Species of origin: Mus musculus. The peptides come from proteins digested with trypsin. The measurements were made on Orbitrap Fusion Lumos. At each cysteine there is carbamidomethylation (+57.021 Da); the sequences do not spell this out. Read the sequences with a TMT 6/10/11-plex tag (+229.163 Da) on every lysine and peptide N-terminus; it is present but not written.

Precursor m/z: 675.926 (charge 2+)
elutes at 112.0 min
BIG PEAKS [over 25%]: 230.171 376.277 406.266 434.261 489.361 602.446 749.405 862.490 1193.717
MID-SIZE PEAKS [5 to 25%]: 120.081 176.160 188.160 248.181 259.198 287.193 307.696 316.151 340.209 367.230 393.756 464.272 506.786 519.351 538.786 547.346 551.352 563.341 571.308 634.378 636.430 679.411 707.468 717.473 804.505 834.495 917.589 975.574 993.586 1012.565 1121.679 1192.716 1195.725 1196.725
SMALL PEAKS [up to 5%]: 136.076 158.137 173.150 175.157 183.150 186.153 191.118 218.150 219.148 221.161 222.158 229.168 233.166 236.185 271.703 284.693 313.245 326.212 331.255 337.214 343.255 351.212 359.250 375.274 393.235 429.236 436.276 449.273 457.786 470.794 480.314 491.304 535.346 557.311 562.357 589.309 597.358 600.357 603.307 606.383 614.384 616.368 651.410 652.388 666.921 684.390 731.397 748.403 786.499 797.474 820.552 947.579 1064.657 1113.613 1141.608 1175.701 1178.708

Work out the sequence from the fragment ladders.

Charge 2+ and m/z 675.926 put the neutral mass of the precursor at 1349.837 Da.

The y ions, taken from the C-terminus, build up from water plus a proton (19.018):
y1 376.277: +357.259 = K(+229.16)
y2 489.361: +113.084 = L/I
y3 602.446: +113.085 = L/I
y4 717.473: +115.027 = D
y5 804.505: +87.032 = S
y6 917.589: +113.084 = L/I
y7 1064.657: +147.068 = F
Last y -> MH+ (whole peptide): 286.19 = G with the terminal +229.16

The b-ion series, read from the N-terminus, with a start of 1.007 (one proton):
b1 287.193: +286.186 = G with the terminal +229.16
b2 434.261: +147.068 = F
b3 547.346: +113.085 = L/I
b4 634.378: +87.032 = S
b5 749.405: +115.027 = D
b6 862.490: +113.085 = L/I
b7 975.574: +113.084 = L/I
How far from the last b ion to MH+ minus water? 357.26 = K(+229.16)

matched_peptide = GFLSDLLK; calculated_mass = 1349.832 Da. Telling L from I takes more than these masses.

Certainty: 0.99
Fragment matches:
b5 749.405
intact tag 230.171
y1 376.277
b2 434.261
y3 602.446
y2 489.361
b6 862.490
a2 406.266
b1 287.193
b3 547.346
y5 804.505
b7 975.574
immonium F 120.081
a3 519.351
b4 634.378
y6 917.589
y4 717.473
a1 259.198
a6 834.495
internal-LSD 316.151
b5-H2O 731.397
y7 1064.657
y5-H2O 786.499
precursor-H2O^2 666.921
a4 606.383
a7 947.579
internal-LSDL 429.236
y1-NH3 359.250
b4-H2O 616.368